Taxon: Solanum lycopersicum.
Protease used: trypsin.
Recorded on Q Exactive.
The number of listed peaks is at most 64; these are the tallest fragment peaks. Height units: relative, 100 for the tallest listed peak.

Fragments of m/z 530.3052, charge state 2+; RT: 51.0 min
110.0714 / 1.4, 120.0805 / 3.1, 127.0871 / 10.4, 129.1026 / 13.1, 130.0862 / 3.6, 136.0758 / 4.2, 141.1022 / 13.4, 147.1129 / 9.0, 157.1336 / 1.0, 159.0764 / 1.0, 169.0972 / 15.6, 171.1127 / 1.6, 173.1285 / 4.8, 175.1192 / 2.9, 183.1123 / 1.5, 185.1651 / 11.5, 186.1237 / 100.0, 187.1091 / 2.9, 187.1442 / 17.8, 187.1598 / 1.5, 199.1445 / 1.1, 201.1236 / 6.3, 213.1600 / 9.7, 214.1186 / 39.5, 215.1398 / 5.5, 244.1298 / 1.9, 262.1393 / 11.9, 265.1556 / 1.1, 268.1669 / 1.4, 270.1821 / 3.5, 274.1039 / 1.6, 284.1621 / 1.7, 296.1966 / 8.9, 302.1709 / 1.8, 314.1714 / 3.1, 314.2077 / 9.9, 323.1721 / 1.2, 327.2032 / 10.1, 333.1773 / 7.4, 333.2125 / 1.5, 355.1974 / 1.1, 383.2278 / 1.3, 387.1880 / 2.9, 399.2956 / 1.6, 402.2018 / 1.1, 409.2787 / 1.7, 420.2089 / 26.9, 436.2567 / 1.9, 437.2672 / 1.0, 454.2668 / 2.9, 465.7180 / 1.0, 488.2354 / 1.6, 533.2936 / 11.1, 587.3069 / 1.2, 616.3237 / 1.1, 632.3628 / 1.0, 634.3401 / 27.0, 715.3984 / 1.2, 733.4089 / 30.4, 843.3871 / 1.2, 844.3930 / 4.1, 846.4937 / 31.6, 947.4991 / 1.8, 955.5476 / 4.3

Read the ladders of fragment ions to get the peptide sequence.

The precursor's neutral mass is 1058.596 Da, given m/z 530.3052 and charge 2+.

y series read C-terminus first; origin at water plus a proton (19.018):
y1 147.1129: +128.0951 = K
y2 262.1393: +115.0264 = D
y3 333.1773: +71.0380 = A
y4 420.2089: +87.0316 = S
y5 533.2936: +113.0847 = L/I
y6 634.3401: +101.0465 = T
y7 733.4089: +99.0688 = V
y8 846.4937: +113.0848 = L/I
Beyond the last y ion, up to the whole peptide (MH+): 213.11 = tentatively G + R, or N + V, order unknown

From the N-terminus, the b series, with one proton (1.007) as its origin:
b2 214.1186: +213.1113 = tentatively G + R, or N + V, order unknown
b3 327.2032: +113.0846 = L/I

The steps fix [213.1113 Da]LVTLSADK, where a mass stands for residues that they leave open. Read L as L or I.

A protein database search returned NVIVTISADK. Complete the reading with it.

213.1113 = NV (calculated 213.111)
The peptide's calculated mass is 1058.597 Da.

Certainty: secure, 99%
Peak annotations: y1-H2O at 129.10, y1-NH3 at 130.09, y1 at 147.11, internal SA at 159.08, internal VT-CO at 173.13, internal VT-H2O at 183.11, internal VI-CO at 185.17, a2 at 186.12, internal TI-CO at 187.14, internal VT at 201.12, internal VI at 213.16, b2 at 214.12, internal TI at 215.14, y2-H2O at 244.13, y2 at 262.14, internal SAD at 274.10, internal TIS-H2O at 284.16, internal IVT-H2O at 296.20, internal TIS at 302.17, internal IVT at 314.21, b3 at 327.20, y3 at 333.18, internal ISAD at 387.19, y4-H2O at 402.20, y4 at 420.21, y5 at 533.29, y6 at 634.34, y7-H2O at 715.40, y7 at 733.41, y8 at 846.49